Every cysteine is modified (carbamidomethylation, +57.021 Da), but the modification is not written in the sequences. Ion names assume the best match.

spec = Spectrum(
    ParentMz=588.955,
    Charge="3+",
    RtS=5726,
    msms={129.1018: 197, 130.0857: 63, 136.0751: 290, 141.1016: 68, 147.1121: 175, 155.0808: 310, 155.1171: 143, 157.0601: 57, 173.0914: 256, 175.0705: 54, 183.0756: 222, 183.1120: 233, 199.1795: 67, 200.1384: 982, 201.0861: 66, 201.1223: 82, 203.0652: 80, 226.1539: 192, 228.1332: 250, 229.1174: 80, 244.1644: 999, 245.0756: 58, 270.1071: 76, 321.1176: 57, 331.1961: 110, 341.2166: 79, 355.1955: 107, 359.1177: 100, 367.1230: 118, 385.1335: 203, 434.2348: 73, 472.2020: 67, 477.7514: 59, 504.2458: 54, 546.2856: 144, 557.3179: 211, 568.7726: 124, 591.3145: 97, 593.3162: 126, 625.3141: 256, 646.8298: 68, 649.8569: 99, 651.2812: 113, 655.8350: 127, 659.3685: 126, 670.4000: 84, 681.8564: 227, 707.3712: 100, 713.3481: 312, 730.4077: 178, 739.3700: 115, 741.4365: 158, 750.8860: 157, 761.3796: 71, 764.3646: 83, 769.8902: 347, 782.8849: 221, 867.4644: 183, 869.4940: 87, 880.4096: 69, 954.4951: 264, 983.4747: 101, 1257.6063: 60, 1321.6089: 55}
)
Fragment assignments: 147.1121 y1 +K, 244.1644 y2 +P, 504.2458 y4 +ME, 651.2812 y5 +M(+15.99), 764.3646 y6 +L, 568.7726 y9++ +RSE, 625.3141 y10++ +L, 681.8564 y11++ +L, 739.3700 y12++ +D, 782.8849 y13++ +S, 201.0861 b2 +EA, 129.1018 y1-H2O, 130.0857 y1-NH3, 226.1539 y2-H2O, 355.1955 y3-H2O, 593.3162 y10-CH4SO++, 649.8569 y11-CH4SO++, 707.3712 y12-CH4SO++, 750.8860 y13-CH4SO++, 183.0756 b2-H2O, 270.1071 b3-H2O, 385.1335 b4-H2O, 983.4747 b9-H2O, 173.0914 a2
Leading candidate: EASDLLRSELM(+15.99)MEPK (probable)
Mods: oxidation on M11
Theoretical neutral mass: 1763.8434 Da
Bond coverage: 10 of 14
Protein's organism: Sparus aurata
Residues whose order the peaks leave open: E1-A2, R7-E9, M12-E13
Probably co-isolated: NLLDENLSHALSQSPK [z=3] - 228.1332 b2, 331.1961 y3, 341.2166 b3, 546.2856 y5, 659.3685 y6, 730.4077 y7, 867.4644 y8, 954.4951 y9

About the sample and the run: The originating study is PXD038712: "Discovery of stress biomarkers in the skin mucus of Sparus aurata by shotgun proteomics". Organism of origin: Sparus aurata. The sample: material: skin mucus; treatment: hypoxia. Protease for the digest: trypsin. Data acquired on Q Exactive.